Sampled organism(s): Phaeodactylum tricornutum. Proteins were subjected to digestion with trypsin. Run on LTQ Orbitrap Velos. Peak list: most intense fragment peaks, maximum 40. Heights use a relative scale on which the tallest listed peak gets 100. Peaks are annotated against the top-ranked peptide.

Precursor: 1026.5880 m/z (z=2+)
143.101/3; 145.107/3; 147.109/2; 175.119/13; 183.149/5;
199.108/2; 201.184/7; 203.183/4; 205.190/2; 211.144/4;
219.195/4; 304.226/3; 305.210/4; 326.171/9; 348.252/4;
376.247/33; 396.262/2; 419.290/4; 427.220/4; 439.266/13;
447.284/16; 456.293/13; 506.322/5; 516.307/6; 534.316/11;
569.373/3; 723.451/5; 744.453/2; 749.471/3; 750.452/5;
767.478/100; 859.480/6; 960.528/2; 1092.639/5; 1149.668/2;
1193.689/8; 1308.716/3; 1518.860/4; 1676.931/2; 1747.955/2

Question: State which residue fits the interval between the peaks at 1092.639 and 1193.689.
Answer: A difference of 101.050 is observed; it matches threonine (T), residue mass 101.048.

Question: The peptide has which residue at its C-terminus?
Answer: R = arginine.

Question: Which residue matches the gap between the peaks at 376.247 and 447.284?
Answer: The gap equals 71.037 and corresponds to alanine (A), which has a residue mass of 71.037.

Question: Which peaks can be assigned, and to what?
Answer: y1 (175.119); y4 (456.293); y5 (569.373); y7 (767.478); y10 (1092.639); y11 (1193.689); y12 (1308.716); y14 (1518.860); y16 (1676.931); b1 (376.247); b2 (447.284); b3 (534.316); b5 (744.453); b6 (859.480); b7 (960.528); y4-NH3 (439.266); y7-H2O (749.471); y7-NH3 (750.452); b3-H2O (516.307); a1 (348.252); a2 (419.290); a3 (506.322); int PI-CO (183.149); int TP (199.108); int PI (211.144); int PID (326.171); int PIDT (427.220); cleaved tag (305.210)

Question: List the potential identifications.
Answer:
* [iTRAQ8plex]-AASPIDTPLDPTIPLAR (confidence 99%)

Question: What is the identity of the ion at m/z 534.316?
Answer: What appears at m/z 534.316 is b3, namely the first 3 residues (AAS), charge 1+.

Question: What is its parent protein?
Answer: Uncharacterized protein (PHATRDRAFT_47032, B7G280), residues 91 to 107.

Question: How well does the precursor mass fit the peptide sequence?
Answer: Error +2.2 ppm vs. calculated m/z 1026.5858.